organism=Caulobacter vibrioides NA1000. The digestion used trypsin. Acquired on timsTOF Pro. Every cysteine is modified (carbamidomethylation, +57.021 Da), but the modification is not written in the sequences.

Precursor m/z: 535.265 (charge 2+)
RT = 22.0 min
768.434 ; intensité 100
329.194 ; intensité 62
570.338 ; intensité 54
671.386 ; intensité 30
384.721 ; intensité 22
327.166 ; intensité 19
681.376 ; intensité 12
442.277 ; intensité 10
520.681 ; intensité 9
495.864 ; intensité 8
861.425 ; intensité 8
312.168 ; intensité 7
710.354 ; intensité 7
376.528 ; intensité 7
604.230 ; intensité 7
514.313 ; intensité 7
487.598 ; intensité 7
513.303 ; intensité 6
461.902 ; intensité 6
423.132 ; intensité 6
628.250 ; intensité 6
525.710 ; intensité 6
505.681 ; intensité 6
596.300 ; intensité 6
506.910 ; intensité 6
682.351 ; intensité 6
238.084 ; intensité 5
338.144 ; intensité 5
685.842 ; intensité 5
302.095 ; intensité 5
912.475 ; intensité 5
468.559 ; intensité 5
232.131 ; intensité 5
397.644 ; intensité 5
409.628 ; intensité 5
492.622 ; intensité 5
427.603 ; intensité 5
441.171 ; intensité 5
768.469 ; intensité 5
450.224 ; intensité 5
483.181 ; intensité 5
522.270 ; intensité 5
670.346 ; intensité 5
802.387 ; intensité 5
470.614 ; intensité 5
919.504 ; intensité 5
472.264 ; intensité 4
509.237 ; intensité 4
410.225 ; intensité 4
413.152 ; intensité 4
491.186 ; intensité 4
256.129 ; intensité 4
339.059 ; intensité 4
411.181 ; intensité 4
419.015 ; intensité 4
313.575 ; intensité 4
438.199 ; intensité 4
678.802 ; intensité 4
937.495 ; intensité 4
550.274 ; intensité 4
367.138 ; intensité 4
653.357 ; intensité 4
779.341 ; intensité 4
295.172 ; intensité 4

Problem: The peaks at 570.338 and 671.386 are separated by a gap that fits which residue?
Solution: A difference of 101.048 is observed; it matches threonine (T), residue mass 101.048.

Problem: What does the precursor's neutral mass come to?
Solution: Applying (m/z − 1.00728) × 2 yields 1068.515 Da.

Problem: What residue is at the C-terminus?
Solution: Arginine, R.

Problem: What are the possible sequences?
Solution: DGEPTGALPGR (prob. 0.99)

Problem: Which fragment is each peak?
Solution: PTG internal at 256.13, b3 at 302.10, y3-NH3 at 312.17, PTGA internal at 327.17, y3 at 329.19, y8++ at 384.72, y4 at 442.28, y6 at 570.34, b7 at 628.25, y7 at 671.39, y8 at 768.43

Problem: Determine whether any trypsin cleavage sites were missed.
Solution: No missed cleavages.

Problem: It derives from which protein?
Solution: D-aminoacylase (CCNA_03573, A0A0H3CDF8), residues 556 to 566.

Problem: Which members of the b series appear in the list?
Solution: b3 and b7.